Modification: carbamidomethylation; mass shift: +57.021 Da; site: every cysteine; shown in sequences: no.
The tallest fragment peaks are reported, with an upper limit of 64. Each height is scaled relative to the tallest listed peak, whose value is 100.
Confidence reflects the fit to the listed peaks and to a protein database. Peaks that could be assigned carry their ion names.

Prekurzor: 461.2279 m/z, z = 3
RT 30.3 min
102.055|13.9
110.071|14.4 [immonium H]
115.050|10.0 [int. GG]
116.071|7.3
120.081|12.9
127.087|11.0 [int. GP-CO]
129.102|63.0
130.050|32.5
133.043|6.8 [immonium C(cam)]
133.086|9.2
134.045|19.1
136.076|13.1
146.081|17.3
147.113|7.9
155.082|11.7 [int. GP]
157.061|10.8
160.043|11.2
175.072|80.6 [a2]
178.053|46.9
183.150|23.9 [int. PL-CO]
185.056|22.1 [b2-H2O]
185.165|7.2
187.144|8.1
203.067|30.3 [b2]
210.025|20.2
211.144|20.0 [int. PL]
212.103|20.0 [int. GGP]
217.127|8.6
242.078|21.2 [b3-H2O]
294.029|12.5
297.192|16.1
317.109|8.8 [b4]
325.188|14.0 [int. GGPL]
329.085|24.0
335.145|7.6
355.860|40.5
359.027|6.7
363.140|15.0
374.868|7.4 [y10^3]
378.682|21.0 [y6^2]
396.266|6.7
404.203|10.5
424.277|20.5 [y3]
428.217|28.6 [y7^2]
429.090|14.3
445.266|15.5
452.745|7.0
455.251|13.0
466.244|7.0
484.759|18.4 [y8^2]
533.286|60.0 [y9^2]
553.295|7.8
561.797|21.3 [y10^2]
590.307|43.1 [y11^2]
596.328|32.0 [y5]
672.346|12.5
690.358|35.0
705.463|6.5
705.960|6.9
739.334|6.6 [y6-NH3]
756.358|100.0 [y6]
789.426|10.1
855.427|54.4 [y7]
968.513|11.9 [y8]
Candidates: {"DSGGPLVCGDHLR-[Amidated]": 0.99}
PTMs: amidation on the C-terminus | Formula: C56H92N20O19S | Precursor error: +3.6 ppm | Share of listed intensity explained: 55% | Bond coverage: 8 of 12 | Taxon: Homo sapiens

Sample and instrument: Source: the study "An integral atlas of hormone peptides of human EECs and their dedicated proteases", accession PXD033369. The specimen is from Homo sapiens. Conditions of this sample: genotype: wild type. The spectra come from peptides that were not subjected to protease digestion. Acquisition instrument: Orbitrap Exploris 480.